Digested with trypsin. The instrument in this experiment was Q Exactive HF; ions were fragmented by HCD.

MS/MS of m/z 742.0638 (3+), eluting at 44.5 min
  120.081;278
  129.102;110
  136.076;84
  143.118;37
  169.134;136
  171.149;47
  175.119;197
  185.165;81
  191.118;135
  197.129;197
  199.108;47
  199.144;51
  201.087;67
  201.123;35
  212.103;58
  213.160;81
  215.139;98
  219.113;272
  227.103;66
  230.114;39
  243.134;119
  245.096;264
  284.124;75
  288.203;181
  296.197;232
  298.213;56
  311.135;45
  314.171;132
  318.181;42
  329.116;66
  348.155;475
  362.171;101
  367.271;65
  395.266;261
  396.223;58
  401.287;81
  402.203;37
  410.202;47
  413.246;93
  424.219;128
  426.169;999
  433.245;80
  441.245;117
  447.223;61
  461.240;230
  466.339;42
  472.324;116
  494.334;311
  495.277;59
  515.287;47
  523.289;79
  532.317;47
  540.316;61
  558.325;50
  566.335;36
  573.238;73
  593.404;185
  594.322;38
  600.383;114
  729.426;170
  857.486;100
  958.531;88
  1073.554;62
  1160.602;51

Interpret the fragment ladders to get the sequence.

For precursor m/z 742.0638 and charge 3+: neutral mass 2223.170 Da.

y ladder (C-terminus first), start = water + proton (19.018):
y1 175.119: +156.101 = R
y2 288.203: +113.084 = L/I
y3 401.287: +113.084 = L/I
y4 472.324: +71.037 = A
y5 600.383: +128.059 = Q
y6 729.426: +129.043 = E
y7 857.486: +128.060 = Q
y8 958.531: +101.045 = T
y9 1073.554: +115.023 = D
Going from the last y ion to the whole peptide (MH+): 1150.62 = residues not identified by this step

b fragments, read from the N-terminus, starting with one proton (1.007):
b2 197.129: +196.122 = maybe P + V; order not shown
b3 296.197: +99.068 = V
b4 395.266: +99.069 = V
b5 494.334: +99.068 = V
b6 593.404: +99.070 = V

From b 593.404, y 1073.554 and the neutral mass: 558.23 = residues not identified by this step

Putting the steps together: [196.122 Da]VVVV[558.23 Da]DTQEQALLR. This is not a full sequence. Leu and Ile weigh the same, so both are written L.

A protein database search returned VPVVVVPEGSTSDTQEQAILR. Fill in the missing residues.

196.122 Da is VP, whose residues add up to 196.121.
558.23 Da is PEGSTS, whose residues add up to 558.229.
Peptide mass: 2223.175 Da (calculated).

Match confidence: confident, 99%
Peaks accounted for: 169.134 -> a(2) | 175.119 -> y(1) | 197.129 -> b(2) | 284.124 -> internal-PEG | 288.203 -> y(2) | 296.197 -> b(3) | 298.213 -> internal-VVV | 367.271 -> a(4) | 395.266 -> b(4) | 401.287 -> y(3) | 466.339 -> a(5) | 472.324 -> y(4) | 494.334 -> b(5) | 593.404 -> b(6) | 600.383 -> y(5) | 729.426 -> y(6) | 857.486 -> y(7) | 958.531 -> y(8) | 1073.554 -> y(9)